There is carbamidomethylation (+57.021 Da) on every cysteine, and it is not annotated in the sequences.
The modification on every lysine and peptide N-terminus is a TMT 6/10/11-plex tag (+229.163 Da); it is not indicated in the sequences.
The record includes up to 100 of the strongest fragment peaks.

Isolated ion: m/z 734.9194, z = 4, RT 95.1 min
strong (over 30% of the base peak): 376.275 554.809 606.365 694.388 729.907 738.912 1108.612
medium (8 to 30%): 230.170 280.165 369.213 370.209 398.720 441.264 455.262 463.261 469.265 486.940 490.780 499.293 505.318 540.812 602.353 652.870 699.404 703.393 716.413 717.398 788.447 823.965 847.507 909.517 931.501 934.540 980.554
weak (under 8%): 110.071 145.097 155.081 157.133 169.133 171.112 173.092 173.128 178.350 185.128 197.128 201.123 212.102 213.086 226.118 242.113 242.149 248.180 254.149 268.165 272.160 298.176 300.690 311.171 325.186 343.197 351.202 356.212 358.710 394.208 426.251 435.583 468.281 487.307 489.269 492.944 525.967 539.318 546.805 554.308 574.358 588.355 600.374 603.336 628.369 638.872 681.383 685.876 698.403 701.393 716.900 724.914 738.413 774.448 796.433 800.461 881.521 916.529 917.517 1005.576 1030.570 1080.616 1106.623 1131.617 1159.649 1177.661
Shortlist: {"MQLHGIAQPVTAVALATASLQTEK": "99%"}
Modifications: only the fixed ones | Chemical formula: C124[13C]8H224N32[15N]2O38S | Calculated monoisotopic mass: 2935.6571 Da | Intensity explained: 77% | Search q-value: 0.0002 | Organism: Homo sapiens
Marked peaks: 110.071 is immonium H, 145.097 is internal TA-CO, 155.081 is internal TA-H2O, 157.133 is internal IA-CO, 169.133 is internal PV-CO, 171.112 is internal GI, 173.092 is internal TA, 173.128 is internal VT-CO, 185.128 is internal IA, 197.128 is internal PV, 201.123 is internal VT, 226.118 is internal QP, 230.170 is intact tag, 242.149 is internal QL, 254.149 is internal VTA-H2O, 272.160 is internal VTA, 280.165 is internal PVT-H2O, 298.176 is internal PVT, 325.186 is internal QPV, 343.197 is internal LQT, 358.710 is y4-H2O^2, 369.213 is internal PVTA, 370.209 is b4^2, 376.275 is y1, 398.720 is b5^2, 455.262 is b6^2, 468.281 is internal PVTAV, 487.307 is y2-H2O, 489.269 is b2, 490.780 is b7^2, 505.318 is y2, 539.318 is internal PVTAVA, 554.809 is b8^2, 574.358 is a3, 588.355 is y3-H2O, 602.353 is b3, 603.336 is b9^2, 606.365 is y3, 652.870 is b10^2, 694.388 is b11-H2O^2, 703.393 is b11^2, 716.413 is y4-H2O, 717.398 is y4-NH3, 729.907 is b12-H2O^2, 738.912 is b12^2, 788.447 is b13^2, 796.433 is b5, 823.965 is b14^2, 847.507 is y5, 881.521 is a6, 909.517 is b6, 916.529 is y6-H2O, 917.517 is y6-NH3, 934.540 is y6, 980.554 is b7, 1005.576 is y7, 1080.616 is a8, 1106.623 is y8, 1108.612 is b8, 1159.649 is y9-H2O, 1177.661 is y9

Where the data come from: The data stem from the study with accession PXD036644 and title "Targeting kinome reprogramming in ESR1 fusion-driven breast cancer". The study covers Homo sapiens and Mus musculus. The sample: material: patient-derived xenograft tumor; clinical group: ER-positive breast cancer; fraction: 04. Protease for the digest: trypsin. The instrument was LTQ Orbitrap, and the fragmentation method was HCD.